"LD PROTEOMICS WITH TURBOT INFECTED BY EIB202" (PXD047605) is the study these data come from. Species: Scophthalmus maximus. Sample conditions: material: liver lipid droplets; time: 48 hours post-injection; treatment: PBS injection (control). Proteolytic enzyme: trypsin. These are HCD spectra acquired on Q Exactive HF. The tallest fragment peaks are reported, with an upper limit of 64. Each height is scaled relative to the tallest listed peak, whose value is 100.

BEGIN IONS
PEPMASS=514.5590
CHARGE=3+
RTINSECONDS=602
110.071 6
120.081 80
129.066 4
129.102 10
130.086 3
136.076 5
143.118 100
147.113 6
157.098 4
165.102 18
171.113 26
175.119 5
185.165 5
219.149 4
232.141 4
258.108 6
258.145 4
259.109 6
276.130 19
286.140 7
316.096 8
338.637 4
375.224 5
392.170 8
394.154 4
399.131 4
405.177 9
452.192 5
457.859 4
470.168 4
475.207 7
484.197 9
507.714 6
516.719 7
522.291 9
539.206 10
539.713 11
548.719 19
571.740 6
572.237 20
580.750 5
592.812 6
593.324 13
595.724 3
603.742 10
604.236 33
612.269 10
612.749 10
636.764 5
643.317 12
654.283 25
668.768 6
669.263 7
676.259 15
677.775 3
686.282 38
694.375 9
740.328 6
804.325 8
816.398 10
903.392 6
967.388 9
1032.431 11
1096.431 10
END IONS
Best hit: AVFQEYQHM(ox)C(cam)GR (0.99)
Monoisotopic mass: 1540.6551 Da
Precursor error: +0.0 ppm
Matched intensity: 69%
Cleavages seen: 10 of 11
Annotated peaks:
ion	m/z
immonium H	110.071
immonium F	120.081
immonium Y	136.076
a2	143.118
b2	171.113
y1	175.119
y2	232.141
int(QE)	258.108
y5²⁺	338.637
y3	392.170
y6-NH3²⁺	394.154
int(FQE)	405.177
y10³⁺	457.859
y4-CH4SO	475.207
y7²⁺	484.197
y8-CH4SO²⁺	516.719
y4	539.206
y8-H2O²⁺	539.713
y8²⁺	548.719
y9-CH4SO²⁺	580.750
y9-H2O²⁺	603.742
y9-NH3²⁺	604.236
y5-CH4SO	612.269
y9²⁺	612.749
y10-CH4SO²⁺	654.283
y5	676.259
y10-NH3²⁺	677.775
y10²⁺	686.282
y6-CH4SO	740.328
y6	804.325
y7-CH4SO	903.392
y7	967.388
y8-CH4SO	1032.431
y8	1096.431